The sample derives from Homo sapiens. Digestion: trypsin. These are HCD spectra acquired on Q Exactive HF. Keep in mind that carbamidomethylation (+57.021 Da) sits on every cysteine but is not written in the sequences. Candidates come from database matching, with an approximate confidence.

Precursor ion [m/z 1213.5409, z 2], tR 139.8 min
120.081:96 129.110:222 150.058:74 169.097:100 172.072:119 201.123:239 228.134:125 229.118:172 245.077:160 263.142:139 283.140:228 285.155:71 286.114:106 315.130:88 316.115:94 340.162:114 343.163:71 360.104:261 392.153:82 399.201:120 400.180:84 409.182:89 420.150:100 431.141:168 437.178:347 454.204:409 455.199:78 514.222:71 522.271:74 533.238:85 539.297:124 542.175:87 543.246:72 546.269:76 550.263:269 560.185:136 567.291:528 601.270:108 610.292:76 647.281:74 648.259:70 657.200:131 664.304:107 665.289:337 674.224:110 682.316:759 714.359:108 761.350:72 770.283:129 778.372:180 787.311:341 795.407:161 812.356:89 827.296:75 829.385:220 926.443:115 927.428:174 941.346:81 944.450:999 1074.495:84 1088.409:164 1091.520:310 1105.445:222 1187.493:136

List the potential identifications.
DEDAENLGNFVMFPANGNIDLM
Reliability: 99%

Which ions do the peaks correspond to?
{"120.081": "imm(F)", "150.058": "y1", "169.097": "int. PA", "172.072": "int. GN", "201.123": "int. ID-CO", "228.134": "int. NL", "229.118": "int. ID", "245.077": "b2", "263.142": "y2", "283.140": "int. PAN", "285.155": "int. NLG", "286.114": "int. NGN", "315.130": "int. AEN", "316.115": "int. EDA", "340.162": "int. PANG", "343.163": "int. NID", "360.104": "b3", "399.201": "int. NLGN", "400.180": "int. GNID", "431.141": "b4", "454.204": "int. PANGN", "542.175": "b5-H2O", "560.185": "b5", "567.291": "int. PANGNI", "657.200": "b6-NH3", "674.224": "b6", "770.283": "b7-NH3", "787.311": "b7", "829.385": "y8-H2O", "926.443": "y9-H2O", "927.428": "y9-NH3", "941.346": "b9-NH3", "944.450": "y9", "1074.495": "y10-NH3", "1088.409": "b10-NH3", "1091.520": "y10", "1105.445": "b10", "1187.493": "b11-NH3"}